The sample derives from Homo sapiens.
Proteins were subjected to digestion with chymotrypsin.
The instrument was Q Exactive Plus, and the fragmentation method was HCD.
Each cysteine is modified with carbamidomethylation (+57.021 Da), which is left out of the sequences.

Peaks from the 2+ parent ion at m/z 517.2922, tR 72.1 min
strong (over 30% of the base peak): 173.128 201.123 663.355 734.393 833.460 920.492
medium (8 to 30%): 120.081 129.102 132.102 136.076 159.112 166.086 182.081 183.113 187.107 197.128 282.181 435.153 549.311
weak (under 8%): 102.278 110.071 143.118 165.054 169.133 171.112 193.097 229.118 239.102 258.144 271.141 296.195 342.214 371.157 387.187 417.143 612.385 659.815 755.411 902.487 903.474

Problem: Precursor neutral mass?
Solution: The value is 1032.570 Da, the product of (m/z − 1.00728) and 2.

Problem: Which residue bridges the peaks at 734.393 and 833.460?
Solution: The two peaks differ by 99.067; this matches valine (V), residue mass 99.068.

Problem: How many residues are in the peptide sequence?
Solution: It has 9 residues.

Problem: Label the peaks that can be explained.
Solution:
- 166.086: y1
- 549.311: y4
- 663.355: y5
- 734.393: y6
- 833.460: y7
- 920.492: y8
- 201.123: b2
- 755.411: b7
- 902.487: y8-H2O
- 903.474: y8-NH3
- 183.113: b2-H2O
- 282.181: b3-H2O
- 173.128: a2
- 143.118: internal-VA-CO
- 159.112: internal-SV-CO
- 171.112: internal-VA
- 187.107: internal-SV
- 258.144: internal-SVA
- 120.081: immonium F

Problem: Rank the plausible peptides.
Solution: ISVANNRLF - 99%

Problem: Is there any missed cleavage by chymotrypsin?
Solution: Yes, 1; the enzyme did not cut after L8.

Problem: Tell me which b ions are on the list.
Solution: b2 and b7.

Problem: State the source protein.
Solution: Heterogeneous nuclear ribonucleoprotein Q (SYNCRIP, O60506), residues 238 to 246; it is shared, with other genes numbering 1.

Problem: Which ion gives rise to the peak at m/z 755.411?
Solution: Assignment for m/z 755.411: b7, i.e. the first 7 residues (ISVANNR), charge 1+.